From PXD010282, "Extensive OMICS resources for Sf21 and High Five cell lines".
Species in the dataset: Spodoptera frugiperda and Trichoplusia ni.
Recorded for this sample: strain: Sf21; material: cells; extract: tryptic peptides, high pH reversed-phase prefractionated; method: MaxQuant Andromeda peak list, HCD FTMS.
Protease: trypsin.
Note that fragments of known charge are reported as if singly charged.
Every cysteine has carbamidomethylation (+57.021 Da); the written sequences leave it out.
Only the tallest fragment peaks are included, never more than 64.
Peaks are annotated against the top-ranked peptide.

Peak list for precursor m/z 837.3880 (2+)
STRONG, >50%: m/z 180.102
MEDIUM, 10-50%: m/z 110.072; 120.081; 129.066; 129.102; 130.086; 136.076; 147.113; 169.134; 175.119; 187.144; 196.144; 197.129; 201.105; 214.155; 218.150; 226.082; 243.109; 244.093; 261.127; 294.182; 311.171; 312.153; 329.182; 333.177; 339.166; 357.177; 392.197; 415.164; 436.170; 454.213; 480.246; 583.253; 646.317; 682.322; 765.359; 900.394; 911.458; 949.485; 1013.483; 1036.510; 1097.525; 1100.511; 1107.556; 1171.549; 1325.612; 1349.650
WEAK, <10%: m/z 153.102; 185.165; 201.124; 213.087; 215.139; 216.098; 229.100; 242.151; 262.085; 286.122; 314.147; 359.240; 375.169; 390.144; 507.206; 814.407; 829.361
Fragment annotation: {"261.127": "b2+", "129.102": "y1-H2O+", "197.129": "b2-CH4SO+", "454.213": "y3+", "1036.510": "y9-CH4SO+", "147.113": "y1+", "1107.556": "y10-CH4SO+", "1171.549": "y10+", "583.253": "y4+", "1100.511": "y9+", "682.322": "y5+", "900.394": "y7+", "120.081": "imm(F)", "130.086": "y1-NH3+", "311.171": "b3-CH4SO+", "765.359": "y6-CH4SO+", "1349.650": "y12-CH4SO+", "949.485": "y8-CH4SO+", "294.182": "y2+", "1013.483": "y8+", "375.169": "b3+", "829.361": "y6+", "390.144": "internal-M(ox)NQ", "314.147": "internal-NQA"}
Candidate peptides:
1) LM(ox)NQASLAM(ox)VECFK (prob. 0.99)
Calculated mass: 1672.7623 Da | Error: -0.5 ppm | Backbone bonds with an ion: 12 of 13 | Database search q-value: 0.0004 | Source protein: N-terminal amino-acid N(alpha)-acetyltransferase NatA (LOC118272523, A0A2H1WZB6) | Location: 90-103